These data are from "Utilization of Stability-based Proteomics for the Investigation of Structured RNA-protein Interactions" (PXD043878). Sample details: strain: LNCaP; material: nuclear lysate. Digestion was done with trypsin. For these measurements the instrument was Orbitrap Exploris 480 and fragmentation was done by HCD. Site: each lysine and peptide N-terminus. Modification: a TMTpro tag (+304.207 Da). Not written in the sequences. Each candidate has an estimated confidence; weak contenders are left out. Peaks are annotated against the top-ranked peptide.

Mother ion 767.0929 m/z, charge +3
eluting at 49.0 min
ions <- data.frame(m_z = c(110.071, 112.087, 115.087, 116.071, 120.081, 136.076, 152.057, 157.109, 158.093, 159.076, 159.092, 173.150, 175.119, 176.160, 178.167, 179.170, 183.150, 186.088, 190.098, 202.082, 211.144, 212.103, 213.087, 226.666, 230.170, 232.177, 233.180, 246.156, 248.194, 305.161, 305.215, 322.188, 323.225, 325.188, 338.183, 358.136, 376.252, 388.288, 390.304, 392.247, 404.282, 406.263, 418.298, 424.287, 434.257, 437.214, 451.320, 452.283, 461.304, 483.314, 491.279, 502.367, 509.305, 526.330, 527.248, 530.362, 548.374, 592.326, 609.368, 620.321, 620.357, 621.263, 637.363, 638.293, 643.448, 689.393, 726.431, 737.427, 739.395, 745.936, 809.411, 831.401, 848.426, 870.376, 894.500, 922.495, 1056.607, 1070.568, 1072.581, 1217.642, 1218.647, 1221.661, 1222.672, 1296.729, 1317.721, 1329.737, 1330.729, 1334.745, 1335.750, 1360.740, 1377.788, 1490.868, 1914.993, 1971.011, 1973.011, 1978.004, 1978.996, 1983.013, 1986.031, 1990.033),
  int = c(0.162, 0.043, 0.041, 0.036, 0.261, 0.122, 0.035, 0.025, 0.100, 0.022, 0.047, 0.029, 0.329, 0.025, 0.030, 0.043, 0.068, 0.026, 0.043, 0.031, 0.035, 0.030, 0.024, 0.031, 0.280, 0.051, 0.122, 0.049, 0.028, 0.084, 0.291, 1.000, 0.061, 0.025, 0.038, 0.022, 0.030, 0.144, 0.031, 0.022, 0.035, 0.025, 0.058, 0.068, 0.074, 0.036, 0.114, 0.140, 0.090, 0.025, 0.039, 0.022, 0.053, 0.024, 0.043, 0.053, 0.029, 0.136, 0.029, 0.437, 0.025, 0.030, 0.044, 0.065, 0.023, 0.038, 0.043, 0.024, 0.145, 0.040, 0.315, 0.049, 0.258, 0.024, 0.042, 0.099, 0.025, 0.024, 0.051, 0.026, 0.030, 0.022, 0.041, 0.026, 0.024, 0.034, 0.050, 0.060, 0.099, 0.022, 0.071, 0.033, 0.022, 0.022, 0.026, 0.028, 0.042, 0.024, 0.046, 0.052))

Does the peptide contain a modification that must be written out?
Nope.

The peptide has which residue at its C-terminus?
R (arginine).

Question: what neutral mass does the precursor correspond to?
2298.257 Da [(m/z − 1.00728) × 3].

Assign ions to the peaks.
112.087 imm(R-17)
120.081 imm(F)
157.109 y1-18
158.093 y1-17
175.119 y1
183.150 internal LP-28
186.088 internal GQ
202.082 internal NS
211.144 internal LP
305.161 y2-17
305.215 tag ion
322.188 y2
325.188 internal PIN
358.136 internal GQGD
424.287 a1
437.214 y3
452.283 b1
502.367 internal PK-28
509.305 b2
527.248 internal PINSD
530.362 internal PK
609.368 a3
621.263 y5-17
637.363 b3
638.293 y5
643.448 internal LPK
689.393 y9^2
726.431 b8^2
737.427 y10-17^2
745.936 y10^2
809.411 b5
831.401 y7-17
848.426 y7
894.500 a6
922.495 b6
1377.788 y9
1490.868 y10

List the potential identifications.
FGQGDLPKPINSDFR
Certainty: 99%

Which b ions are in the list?
b1, b2, b3, b5, b6 and b8.